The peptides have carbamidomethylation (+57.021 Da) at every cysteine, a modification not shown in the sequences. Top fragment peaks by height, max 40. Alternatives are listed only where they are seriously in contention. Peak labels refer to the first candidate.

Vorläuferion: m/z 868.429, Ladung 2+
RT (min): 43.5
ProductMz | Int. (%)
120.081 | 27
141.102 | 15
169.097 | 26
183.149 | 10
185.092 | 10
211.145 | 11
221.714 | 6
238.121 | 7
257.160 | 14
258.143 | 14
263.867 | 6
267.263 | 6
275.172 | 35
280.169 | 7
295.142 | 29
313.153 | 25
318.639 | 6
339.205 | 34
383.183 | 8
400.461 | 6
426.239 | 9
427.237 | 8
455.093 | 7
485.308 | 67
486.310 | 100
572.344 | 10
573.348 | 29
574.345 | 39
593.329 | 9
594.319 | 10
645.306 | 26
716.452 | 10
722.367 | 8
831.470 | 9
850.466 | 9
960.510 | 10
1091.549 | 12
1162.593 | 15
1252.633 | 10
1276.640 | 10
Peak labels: 716.452: y6 | 831.470: y7 | 960.510: y8 | 1091.549: y9 | 1162.593: y10 | 1276.640: y11 | 169.097: b2 | 313.153: b4 | 645.306: b7 | 238.121: b3-H2O | 295.142: b4-H2O | 141.102: a2 | 120.081: immonium F
Candidate sequences:
1) [Delta:H(2)C(2)]-AASGFNAMEDAQTLRK | probable, 85%
Calculated mass: 1734.8359 Da; Bond coverage: 8 of 15; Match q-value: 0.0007; Taxon: Homo sapiens; Neutral mass: 1734.843 Da

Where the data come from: Source species: Homo sapiens. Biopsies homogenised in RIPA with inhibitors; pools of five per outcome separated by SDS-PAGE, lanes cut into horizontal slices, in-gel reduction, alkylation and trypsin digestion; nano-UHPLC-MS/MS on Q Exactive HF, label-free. The sample: run type: fraction series; material: kidney cortex biopsy, pooled; fraction: gel slice 17. Digest: trypsin. The peptides were measured on Q Exactive HF.